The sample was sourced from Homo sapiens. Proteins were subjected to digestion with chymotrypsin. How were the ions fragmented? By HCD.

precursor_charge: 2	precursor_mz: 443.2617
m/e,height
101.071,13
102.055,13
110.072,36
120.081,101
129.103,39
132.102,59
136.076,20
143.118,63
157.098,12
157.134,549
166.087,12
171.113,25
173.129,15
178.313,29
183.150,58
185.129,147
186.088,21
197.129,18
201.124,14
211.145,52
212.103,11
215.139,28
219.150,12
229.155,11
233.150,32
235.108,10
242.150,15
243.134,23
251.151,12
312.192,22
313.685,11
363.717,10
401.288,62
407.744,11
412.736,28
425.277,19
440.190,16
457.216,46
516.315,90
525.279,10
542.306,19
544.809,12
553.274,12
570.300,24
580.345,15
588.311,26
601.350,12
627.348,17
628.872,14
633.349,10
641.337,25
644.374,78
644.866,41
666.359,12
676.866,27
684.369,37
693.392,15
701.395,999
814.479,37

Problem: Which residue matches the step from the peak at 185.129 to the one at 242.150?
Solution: The gap equals 57.021 and corresponds to glycine (G), which has a residue mass of 57.021.

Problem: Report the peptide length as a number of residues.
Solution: 8 residues.

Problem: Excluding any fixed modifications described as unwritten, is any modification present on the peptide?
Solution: No modifications to list.

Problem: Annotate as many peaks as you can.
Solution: imm(Q) 101.071, y1 132.102, LG-CO internal 143.118, a2 157.134, LG internal 171.113, b2 185.129, GQ internal 186.088, b3 242.150, y5-H2O++ 313.685, y3 401.288, y7++ 407.744, GQDR internal 457.216, y4 516.315, y5-NH3 627.348, b6 641.337, y5 644.374, y6-NH3 684.369, y6 701.395, y7 814.479

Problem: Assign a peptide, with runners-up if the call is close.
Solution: ALGQDRIL
Match confidence: 0.99
Next best: -

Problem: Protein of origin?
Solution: D-dopachrome decarboxylase (DDT, P30046), residues 90 to 97.